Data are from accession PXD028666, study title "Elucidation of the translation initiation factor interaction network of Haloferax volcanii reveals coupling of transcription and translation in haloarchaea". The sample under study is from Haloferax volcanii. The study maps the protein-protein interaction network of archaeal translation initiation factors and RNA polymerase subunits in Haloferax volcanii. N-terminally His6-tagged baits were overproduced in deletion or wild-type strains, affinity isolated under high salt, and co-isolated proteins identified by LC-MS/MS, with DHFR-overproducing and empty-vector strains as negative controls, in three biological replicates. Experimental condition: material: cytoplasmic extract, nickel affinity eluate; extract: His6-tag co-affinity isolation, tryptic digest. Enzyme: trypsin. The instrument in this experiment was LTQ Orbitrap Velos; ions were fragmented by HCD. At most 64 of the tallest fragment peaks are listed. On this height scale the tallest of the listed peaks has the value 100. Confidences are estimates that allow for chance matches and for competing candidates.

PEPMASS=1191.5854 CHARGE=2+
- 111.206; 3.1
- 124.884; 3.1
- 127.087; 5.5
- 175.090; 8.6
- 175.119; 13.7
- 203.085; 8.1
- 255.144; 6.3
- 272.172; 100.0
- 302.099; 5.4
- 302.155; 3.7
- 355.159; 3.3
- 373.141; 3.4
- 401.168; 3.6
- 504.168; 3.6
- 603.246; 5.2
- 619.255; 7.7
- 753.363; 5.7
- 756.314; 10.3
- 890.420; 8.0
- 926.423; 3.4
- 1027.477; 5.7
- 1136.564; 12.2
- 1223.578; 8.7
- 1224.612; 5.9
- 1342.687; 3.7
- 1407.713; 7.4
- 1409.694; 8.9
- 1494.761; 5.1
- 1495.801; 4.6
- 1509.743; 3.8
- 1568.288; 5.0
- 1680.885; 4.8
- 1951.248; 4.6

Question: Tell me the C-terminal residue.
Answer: R, that is, arginine.

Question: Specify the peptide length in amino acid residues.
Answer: It has 23 residues.

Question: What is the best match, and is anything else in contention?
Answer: AMVDGEVSVSPLAVHHGHATDPR
Conf.: confident, 99%
Other contenders: none in contention

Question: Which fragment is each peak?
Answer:
ion	m/z
a2+	175.090
y1+	175.119
b2+	203.085
y2-NH3+	255.144
y2+	272.172
internal DGE	302.099
b3+	302.155
internal VDGE	401.168
b6+	603.246
y7+	753.363
y8+	890.420
y9+	1027.477
y13+	1407.713
y14+	1494.761
y16+	1680.885

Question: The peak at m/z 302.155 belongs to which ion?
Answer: The peak at m/z 302.155 belongs to b3+, i.e. the first 3 residues (AMV), charge 1+.